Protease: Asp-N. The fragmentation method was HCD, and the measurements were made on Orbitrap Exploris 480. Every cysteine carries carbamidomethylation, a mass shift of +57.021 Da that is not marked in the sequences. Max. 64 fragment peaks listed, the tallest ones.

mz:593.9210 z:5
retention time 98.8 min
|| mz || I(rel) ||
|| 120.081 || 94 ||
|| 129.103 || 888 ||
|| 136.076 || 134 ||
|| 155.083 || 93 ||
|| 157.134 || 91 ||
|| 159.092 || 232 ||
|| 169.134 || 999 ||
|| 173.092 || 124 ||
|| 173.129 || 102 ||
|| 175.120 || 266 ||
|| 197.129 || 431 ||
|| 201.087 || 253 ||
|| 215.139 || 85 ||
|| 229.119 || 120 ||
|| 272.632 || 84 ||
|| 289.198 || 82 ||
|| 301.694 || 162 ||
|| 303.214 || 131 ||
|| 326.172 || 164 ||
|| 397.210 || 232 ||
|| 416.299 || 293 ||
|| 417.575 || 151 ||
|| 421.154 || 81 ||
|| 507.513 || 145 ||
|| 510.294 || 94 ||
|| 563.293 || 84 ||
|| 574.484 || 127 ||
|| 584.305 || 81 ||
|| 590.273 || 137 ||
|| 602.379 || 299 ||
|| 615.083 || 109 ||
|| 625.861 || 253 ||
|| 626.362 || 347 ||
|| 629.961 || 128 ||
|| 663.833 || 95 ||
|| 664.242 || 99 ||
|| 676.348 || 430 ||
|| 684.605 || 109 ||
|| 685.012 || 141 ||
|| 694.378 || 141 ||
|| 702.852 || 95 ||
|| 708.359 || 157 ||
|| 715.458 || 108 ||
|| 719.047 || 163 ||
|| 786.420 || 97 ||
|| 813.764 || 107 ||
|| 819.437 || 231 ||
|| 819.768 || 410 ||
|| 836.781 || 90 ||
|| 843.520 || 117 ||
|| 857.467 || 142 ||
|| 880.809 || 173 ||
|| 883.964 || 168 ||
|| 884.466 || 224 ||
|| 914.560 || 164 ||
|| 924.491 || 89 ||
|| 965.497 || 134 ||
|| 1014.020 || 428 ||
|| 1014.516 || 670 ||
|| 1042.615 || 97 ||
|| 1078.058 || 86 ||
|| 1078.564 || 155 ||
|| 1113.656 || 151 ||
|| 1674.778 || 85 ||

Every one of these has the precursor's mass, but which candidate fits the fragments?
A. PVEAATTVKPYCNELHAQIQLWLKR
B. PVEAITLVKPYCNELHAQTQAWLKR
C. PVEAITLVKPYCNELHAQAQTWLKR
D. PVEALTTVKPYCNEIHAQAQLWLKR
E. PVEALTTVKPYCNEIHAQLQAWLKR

PVEALTTVKPYCNEIHAQAQLWLKR (D). How many b and y ions does each candidate match? 12 for A, 11 for B, 11 for C, 25 for D and 22 for E.

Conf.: secure, 99%
Ions assigned:
| m/z | ion |
|---|---|
| 136.076 | imm. Y |
| 159.092 | imm. W |
| 169.134 | a(2)+ |
| 173.092 | internal-EA-CO |
| 175.120 | y(1)+ |
| 197.129 | b(2)+ |
| 201.087 | internal-EA |
| 215.139 | internal-LT |
| 229.119 | internal-VE |
| 301.694 | y(4)++ |
| 303.214 | y(2)+ |
| 326.172 | b(3)+ |
| 397.210 | b(4)+ |
| 416.299 | y(3)+ |
| 417.575 | y(10)+++ |
| 421.154 | internal-PYC |
| 510.294 | b(5)+ |
| 602.379 | y(4)+ |
| 625.861 | y(10)++ |
| 626.362 | y(10)++ M+1 |
| 664.242 | internal-PYCNE |
| 676.348 | y(16)+++ |
| 694.378 | b(7)-H2O+ |
| 708.359 | b(19)+++ |
| 715.458 | y(5)+ |
| 719.047 | y(17)+++ |
| 819.437 | y(20)+++ |
| 819.768 | y(20)+++ M+1 |
| 843.520 | y(6)+ |
| 880.809 | y(22)+++ |
| 883.964 | y(14)++ |
| 884.466 | y(14)++ M+1 |
| 914.560 | y(7)+ |
| 965.497 | y(15)++ |
| 1014.020 | y(16)++ |
| 1014.516 | y(16)++ M+1 |
| 1042.615 | y(8)+ |
| 1078.058 | y(17)++ |
| 1078.564 | y(17)++ M+1 |
| 1113.656 | y(9)+ |